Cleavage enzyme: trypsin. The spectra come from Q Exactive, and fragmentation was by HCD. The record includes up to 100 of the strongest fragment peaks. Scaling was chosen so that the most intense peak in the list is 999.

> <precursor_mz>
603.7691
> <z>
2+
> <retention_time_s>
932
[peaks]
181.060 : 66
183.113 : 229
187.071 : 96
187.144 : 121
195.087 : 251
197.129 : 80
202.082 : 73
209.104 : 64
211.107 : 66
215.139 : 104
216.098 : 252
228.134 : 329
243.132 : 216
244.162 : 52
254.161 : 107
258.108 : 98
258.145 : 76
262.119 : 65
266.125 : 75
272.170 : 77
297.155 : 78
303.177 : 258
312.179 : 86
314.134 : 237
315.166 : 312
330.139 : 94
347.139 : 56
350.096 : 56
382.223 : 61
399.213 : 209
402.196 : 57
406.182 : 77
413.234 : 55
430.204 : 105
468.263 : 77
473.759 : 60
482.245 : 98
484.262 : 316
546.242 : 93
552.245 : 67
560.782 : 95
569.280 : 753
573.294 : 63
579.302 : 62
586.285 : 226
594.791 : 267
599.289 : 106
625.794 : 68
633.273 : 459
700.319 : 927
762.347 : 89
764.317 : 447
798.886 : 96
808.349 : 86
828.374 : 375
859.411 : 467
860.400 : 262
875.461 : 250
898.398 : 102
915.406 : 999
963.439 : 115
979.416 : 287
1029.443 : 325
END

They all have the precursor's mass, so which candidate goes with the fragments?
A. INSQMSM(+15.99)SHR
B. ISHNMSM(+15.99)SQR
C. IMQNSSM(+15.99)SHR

The answer is A.

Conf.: 99%
Annotation:
b2-NH3: 211.107
b2: 228.134
b3-H2O: 297.155
y2: 312.179
b3: 315.166
y3: 399.213
y4-CH4SO: 482.245
y4: 546.242
y5-CH4SO: 569.280
y5: 633.273
y6-CH4SO: 700.319
y6: 764.317
y7-CH4SO: 828.374
y8-CH4SO: 915.406
y8: 979.416